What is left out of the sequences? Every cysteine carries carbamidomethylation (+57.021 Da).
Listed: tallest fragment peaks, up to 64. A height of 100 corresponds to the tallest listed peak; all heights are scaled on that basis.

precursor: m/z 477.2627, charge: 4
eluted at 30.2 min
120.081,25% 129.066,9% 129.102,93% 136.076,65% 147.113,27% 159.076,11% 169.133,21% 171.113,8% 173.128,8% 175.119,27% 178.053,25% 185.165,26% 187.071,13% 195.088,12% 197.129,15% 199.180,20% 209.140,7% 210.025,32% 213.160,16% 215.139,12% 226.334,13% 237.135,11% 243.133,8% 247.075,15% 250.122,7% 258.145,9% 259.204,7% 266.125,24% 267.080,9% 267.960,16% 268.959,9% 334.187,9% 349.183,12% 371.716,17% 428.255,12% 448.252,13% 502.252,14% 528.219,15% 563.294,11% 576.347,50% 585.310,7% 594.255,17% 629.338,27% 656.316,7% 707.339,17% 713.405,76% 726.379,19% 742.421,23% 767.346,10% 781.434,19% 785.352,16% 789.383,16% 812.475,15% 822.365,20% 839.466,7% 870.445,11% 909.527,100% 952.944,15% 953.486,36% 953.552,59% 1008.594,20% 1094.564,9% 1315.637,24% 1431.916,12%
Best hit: AGHFDKEIVPVHVSSRK
Chance of being right: 99%
Next best: none
Modifications: none; Elemental formula: C85H136N26O24; Calculated monoisotopic mass: 1905.0221 Da; Share of listed intensity explained: 38%; Backbone bonds with an ion: 11 of 16; Precursor neutral mass: 1905.022 Da; Order not fixed by the main ion series: A1-G2, F4-D5, V13-R16
Interpreted peaks: [(147.113, "y1"), (576.347, "y5"), (713.405, "y6"), (812.475, "y7"), (909.527, "y8"), (1008.594, "y9"), (129.066, "b2"), (266.125, "b3"), (528.219, "b5"), (656.316, "b6"), (785.352, "b7"), (1094.564, "b10"), (129.102, "y1-18"), (767.346, "b7-18"), (334.187, "internal PVH"), (120.081, "Imm-F")]

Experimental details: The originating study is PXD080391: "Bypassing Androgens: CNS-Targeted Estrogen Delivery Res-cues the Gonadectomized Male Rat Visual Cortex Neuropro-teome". Source species: Rattus norvegicus. Experimental condition: strain: Brown Norway; material: visual cortex. Peptides were produced with trypsin as the protease. Measured on Orbitrap Exploris 480.